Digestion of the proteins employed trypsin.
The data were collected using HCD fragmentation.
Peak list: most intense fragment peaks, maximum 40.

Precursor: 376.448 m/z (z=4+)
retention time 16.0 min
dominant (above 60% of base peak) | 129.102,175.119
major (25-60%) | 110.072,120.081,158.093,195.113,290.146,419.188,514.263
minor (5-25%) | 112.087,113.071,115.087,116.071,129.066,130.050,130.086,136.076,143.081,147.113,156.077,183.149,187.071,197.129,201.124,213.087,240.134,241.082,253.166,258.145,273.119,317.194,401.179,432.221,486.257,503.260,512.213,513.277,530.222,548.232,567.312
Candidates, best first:
- KEEVKVEIEEDR (99%)
Molecular formula: C63H107N17O25 | Calculated monoisotopic mass: 1501.7624 Da | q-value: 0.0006
Marked peaks: R-NH3 immonium 112.087, y1-NH3 158.093, y1 175.119, b2-H2O 240.134, b2 258.145, y2-NH3 273.119, y2 290.146, y3-H2O 401.179, y3 419.188, b4 486.257, y4-H2O 530.222, y4 548.232